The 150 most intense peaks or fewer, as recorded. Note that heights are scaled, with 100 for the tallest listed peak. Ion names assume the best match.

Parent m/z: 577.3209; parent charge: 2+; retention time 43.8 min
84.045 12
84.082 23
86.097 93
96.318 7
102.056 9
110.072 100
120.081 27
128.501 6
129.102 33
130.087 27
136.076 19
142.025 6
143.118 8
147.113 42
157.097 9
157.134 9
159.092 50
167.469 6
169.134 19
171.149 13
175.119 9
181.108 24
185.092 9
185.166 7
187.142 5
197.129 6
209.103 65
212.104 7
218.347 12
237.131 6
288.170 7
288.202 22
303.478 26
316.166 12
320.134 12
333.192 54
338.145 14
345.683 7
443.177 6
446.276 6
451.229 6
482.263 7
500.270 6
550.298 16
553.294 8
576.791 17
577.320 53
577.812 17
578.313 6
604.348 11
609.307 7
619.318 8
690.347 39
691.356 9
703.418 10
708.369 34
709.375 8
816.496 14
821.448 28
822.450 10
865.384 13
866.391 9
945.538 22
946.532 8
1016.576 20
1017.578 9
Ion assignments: 110.072 imm H, 86.097 imm L/I, 209.103 b2, 333.192 y2, 577.320 prec^2, 159.092 imm W, 147.113 y1, 708.369 b7, 129.102 y1-H2O, 821.448 b8, 130.087 y1-NH3, 181.108 a2, 84.082 imm K-NH3, 945.538 y8, 1016.576 y9, 550.298 b5, 338.145 b3, 816.496 y7, 320.134 b3-H2O, 84.045 imm E-H2O, 316.166 y2-NH3, 604.348 y5, 822.450 b8+i, 703.418 y6, 1017.578 y9+i, 102.056 imm E, 619.318 b6-H2O, 709.375 b7+i, 345.683 b7-H2O^2, 446.276 y3, 451.229 b4
Call: HAELVSAIWK
Assignment confidence: 99%
Mods: none; Calculated monoisotopic mass: 1152.6291 Da; Mass error: -1.6 ppm; Share of listed intensity explained: 68%; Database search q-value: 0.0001; From protein: SD03870p (Dmel\CG10376, Q9VJ61); Position in protein: 57-66; Species: Drosophila melanogaster; Observed mass: 1152.627 Da; Order not fixed by the main ion series: S6-A7

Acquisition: Sample species: Drosophila melanogaster. Sample conditions: material: cultured cells; medium: Schneider's Drosophila medium; time: 48 h. The sample was digested using trypsin. Setup: Q Exactive HF, HCD.